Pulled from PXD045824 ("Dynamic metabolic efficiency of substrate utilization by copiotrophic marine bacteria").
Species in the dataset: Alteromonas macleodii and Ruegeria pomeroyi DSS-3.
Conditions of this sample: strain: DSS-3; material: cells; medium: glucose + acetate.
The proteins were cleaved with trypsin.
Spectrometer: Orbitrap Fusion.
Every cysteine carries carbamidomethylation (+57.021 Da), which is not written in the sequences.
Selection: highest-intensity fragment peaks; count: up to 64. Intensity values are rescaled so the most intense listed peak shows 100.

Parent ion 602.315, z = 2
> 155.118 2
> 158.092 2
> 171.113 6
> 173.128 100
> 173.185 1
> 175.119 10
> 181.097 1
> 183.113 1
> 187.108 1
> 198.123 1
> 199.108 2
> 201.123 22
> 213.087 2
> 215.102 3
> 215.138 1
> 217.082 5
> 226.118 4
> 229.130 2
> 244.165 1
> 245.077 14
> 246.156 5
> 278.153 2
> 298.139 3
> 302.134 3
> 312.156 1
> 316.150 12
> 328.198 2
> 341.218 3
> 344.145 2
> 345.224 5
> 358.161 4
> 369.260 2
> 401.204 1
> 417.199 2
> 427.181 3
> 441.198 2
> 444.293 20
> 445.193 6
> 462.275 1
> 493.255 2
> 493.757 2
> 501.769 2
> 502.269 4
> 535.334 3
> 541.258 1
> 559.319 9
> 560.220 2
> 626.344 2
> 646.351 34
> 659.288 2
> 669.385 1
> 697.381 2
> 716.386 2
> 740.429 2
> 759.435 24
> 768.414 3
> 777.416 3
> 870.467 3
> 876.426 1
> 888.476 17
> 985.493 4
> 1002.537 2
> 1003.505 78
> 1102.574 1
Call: TVDELSDVVAR, firm, 99%
Modifications: none
Chemical formula: C50H86N14O20
Calculated mass: 1202.6143 Da
Share of listed intensity explained: 88%
Backbone bonds with an ion: 10 of 10
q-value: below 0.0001
Protein match: SlyX protein, putative (SPO0665, Q5LVN5)
Residues: 14-24
Organism: Ruegeria pomeroyi
Observed mass: 1202.615 Da
Residues whose order the peaks leave open: none
Fragment annotation:
173.128	a2
1003.505	y9
646.351	y6
759.435	y7
201.123	b2
444.293	y4
888.476	y8
245.077	int DE
316.150	b3
175.119	y1
559.319	y5
171.113	int VA
445.193	b4
345.224	y3
217.082	int DE-28
246.156	y2
358.161	int DEL
985.493	y9-18
870.467	y8-18
298.139	b3-18
215.102	int VD
427.181	b4-18
302.134	int SDV
229.130	y2-17
344.145	int VDE
493.757	y9-18(2+) isotope
158.092	y1-17
493.255	y9-18(2+)
328.198	y3-17
417.199	a4
1102.574	y10
187.108	int VD-28
401.204	int SDVV
183.113	b2-18